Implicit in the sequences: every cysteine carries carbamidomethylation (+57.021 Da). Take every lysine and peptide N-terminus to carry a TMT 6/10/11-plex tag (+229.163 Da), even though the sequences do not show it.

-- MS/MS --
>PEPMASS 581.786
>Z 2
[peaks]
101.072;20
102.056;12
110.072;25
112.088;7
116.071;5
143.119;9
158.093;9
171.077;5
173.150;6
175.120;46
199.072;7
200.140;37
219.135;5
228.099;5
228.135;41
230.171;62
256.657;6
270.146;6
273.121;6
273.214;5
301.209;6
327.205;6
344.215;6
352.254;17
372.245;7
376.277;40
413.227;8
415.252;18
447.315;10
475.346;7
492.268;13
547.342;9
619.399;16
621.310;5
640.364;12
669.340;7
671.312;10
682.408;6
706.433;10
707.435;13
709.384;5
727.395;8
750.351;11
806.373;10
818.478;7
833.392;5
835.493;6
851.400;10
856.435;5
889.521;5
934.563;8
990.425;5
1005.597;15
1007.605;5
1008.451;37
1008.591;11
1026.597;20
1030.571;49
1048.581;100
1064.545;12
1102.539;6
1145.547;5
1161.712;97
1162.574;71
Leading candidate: FDEETHR
Confidence: 70%
Identified fragments: 102.056 [imm(E)]; 110.072 [imm(H)]; 112.088 [imm(R-NH3)]; 158.093 [y1-NH3]; 175.120 [y1]; 230.171 [tag ion]; 413.227 [y3]; 492.268 [b2]; 621.310 [b3]; 671.312 [y5]; 750.351 [b4]; 833.392 [b5-H2O]; 851.400 [b5]; 1162.574 [parent]

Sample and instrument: Species of origin: Cupriavidus necator H16. Experimental condition: strain: H16; material: cells. Proteolysis was carried out with trypsin. MS used: Q Exactive. Processing: isotope clusters collapsed and converted to charge 1; other peaks left as measured.